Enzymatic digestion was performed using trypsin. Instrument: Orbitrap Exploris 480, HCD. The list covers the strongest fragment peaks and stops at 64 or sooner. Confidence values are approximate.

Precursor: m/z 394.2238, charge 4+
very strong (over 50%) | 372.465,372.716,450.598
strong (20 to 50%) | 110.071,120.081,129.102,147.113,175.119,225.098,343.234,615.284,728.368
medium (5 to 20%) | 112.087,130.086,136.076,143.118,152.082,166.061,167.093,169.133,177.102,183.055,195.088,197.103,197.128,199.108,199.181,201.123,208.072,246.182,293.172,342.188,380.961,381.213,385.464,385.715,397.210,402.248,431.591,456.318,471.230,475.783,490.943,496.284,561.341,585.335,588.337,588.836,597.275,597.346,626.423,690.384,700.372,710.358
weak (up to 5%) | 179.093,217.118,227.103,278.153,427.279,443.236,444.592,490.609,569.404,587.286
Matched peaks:
| m/z | ion |
|---|---|
| 175.119 | y1 +R |
| 402.248 | y6^2 |
| 475.783 | y7^2 +F |
| 597.346 | y9^2 +SR |
| 431.591 | y10^3 +V |
| 450.598 | y11^3 +G |
| 496.284 | y12^3 +H |
| 372.465 | y12^4 |
| 225.098 | b2 +SH |
| 427.279 | y3-NH3 |
| 588.337 | y9-H2O^2 |
| 588.836 | y9-NH3^2 |
| 197.103 | a2 |
| 110.071 | imm H |
| 112.087 | imm R-NH3 |
| 120.081 | imm F |
| 136.076 | imm Y |
| 372.716 | y12^4+i |
Top candidate: SHGVSRFPVYLRR
Assignment confidence: 0.99
Modified residues: none
Chemical formula: C71H112N24O17
Precursor mass error: +1.5 ppm
Explained intensity: 47%
Backbone bonds with an ion: 7 of 12
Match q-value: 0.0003
Measured neutral mass: 1572.866 Da
Order not shown by the fragments: S5-R6, P8-R12